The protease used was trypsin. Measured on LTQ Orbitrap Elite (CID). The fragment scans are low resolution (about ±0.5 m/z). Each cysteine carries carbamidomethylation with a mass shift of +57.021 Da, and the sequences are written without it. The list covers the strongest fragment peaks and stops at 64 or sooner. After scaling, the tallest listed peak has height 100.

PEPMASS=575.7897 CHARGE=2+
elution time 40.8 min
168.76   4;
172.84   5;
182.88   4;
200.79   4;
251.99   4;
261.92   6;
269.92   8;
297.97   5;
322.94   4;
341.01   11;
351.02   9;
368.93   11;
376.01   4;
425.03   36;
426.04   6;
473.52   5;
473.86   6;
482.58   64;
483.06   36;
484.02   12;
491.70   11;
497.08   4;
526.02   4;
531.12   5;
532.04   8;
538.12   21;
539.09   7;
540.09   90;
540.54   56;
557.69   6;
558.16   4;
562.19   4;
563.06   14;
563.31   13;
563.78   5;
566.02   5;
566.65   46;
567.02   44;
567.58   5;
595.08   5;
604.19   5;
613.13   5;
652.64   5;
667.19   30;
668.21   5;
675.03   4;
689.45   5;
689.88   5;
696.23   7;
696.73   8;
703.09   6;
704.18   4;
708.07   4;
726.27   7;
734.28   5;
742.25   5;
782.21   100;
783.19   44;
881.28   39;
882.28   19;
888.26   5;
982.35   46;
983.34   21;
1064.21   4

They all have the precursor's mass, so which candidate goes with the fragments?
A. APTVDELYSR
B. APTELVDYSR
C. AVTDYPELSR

A
b and y ions matched in the spectrum: 15 for A, 9 for B and 2 for C.

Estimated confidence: confident
Labelled peaks:
251.99 b3-H2O
261.92 y2
269.92 b3
341.01 a4
351.02 b4-H2O
368.93 b4
425.03 y3
426.04 y3 13C
491.70 y8^2
538.12 y4
539.09 y4 13C
540.09 y9^2
566.65 prec-H2O^2
595.08 b6-H2O
613.13 b6
667.19 y5
668.21 y5 13C
726.27 b7
782.21 y6
783.19 y6 13C
881.28 y7
882.28 y7 13C
982.35 y8
983.34 y8 13C